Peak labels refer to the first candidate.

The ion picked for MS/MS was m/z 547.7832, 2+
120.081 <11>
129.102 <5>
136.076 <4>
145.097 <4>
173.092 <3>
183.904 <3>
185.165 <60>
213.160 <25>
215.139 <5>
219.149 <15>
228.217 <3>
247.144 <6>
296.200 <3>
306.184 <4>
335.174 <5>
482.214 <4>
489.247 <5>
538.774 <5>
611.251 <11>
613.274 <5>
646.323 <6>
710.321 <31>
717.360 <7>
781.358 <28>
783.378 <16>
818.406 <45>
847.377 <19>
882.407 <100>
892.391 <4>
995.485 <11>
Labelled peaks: 335.17: y3, 482.21: y4, 611.25: y5, 710.32: y6, 781.36: y7, 882.41: y8, 995.49: y9, 213.16: b2, 129.10: y1-H2O, 646.32: y6-CH4SO, 717.36: y7-CH4SO, 818.41: y8-CH4SO, 489.25: y9-H2O^2, 296.20: b3-H2O, 185.17: a2, 538.77: precursor-H2O^2, 145.10: internal TA-CO, 173.09: internal TA, 215.14: internal LT
Candidate sequences:
1. VLTAVEM(ox)GMK	0.85
2. VLTAVEMGM(ox)K	0.10
Same sequence; the site is what is uncertain.
Modified residues: oxidation on M7; Molecular formula: C46H83N11O15S2; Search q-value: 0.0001; Measured neutral mass: 1093.552 Da

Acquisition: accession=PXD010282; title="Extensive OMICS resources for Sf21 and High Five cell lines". The study's record names Spodoptera frugiperda and Trichoplusia ni. Conditions of this sample: strain: High Five; material: cells; extract: tryptic peptides, high pH reversed-phase prefractionated; method: MaxQuant Andromeda peak list, HCD FTMS. Proteins were proteolysed with trypsin. Fragments with a clear isotope pattern were recalculated as singly charged ions.